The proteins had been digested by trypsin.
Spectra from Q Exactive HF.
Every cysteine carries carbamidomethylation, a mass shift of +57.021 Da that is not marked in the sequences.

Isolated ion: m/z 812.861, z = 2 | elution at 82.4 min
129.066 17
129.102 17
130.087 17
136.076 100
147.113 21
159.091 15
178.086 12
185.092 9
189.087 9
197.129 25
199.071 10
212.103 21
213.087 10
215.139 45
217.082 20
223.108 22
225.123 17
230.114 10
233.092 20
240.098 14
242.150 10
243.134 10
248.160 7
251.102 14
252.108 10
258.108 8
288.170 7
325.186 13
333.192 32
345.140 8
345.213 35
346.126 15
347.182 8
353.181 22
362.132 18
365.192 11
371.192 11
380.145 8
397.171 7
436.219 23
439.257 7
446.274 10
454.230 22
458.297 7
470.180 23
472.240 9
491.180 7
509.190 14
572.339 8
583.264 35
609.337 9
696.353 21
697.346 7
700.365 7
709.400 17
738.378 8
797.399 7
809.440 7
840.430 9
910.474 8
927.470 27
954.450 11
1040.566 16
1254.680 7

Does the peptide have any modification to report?
No, none to report.

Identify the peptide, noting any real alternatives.
#1 YSEQYSEEYLWK, probability 99%

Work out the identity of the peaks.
[(129.102, "y1-H2O"), (130.087, "y1-NH3"), (136.076, "imm Y"), (147.113, "y1"), (159.091, "imm W"), (223.108, "a2"), (233.092, "b2-H2O"), (251.102, "b2"), (333.192, "y2"), (345.140, "int. SEQ"), (346.126, "int. SEE"), (362.132, "b3-H2O"), (380.145, "b3"), (446.274, "y3"), (491.180, "b4-NH3"), (609.337, "y4"), (738.378, "y5"), (954.450, "y7")]
Probable second peptide in the scan: ELQTLISMHNLPTK (2+), giving b2 243.134, y2 248.160, y3 345.213, b3 371.192, y4 458.297, b4 472.240, y5 572.339, y6 709.400, y8 927.470, y11 1254.680